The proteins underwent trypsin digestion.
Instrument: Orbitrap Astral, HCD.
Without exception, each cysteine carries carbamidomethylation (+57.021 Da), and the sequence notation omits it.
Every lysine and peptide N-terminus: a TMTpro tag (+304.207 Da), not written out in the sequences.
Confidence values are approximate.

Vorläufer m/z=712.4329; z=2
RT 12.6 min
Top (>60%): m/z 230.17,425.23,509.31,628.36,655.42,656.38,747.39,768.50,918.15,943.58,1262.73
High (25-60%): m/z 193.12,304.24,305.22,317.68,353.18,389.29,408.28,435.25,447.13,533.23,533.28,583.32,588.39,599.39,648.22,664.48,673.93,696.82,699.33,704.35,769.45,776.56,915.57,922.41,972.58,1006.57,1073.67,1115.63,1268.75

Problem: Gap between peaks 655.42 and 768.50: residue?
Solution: Peak-to-peak difference 113.08; matches leucine or isoleucine (L/I), residue mass 113.08.

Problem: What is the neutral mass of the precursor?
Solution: Neutral mass = 2 × (m/z − 1.00728) = 1422.851 Da.

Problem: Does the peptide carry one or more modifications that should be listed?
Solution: None.

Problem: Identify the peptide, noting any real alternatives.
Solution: FGFIGFK
Posterior probability: 95%

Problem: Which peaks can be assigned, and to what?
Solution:
655.42: y3
768.50: y4
915.57: y5
972.58: y6
509.31: b2
656.38: b3
769.45: b4
305.22: whole tag

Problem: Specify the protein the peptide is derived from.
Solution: Probable RNA-binding protein 19 (RBM19, Q9Y4C8), residues 44 to 50.

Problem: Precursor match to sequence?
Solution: Calculation gives m/z 712.4333, hence an error of -0.6 ppm.

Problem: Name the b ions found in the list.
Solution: b2, b3 and b4.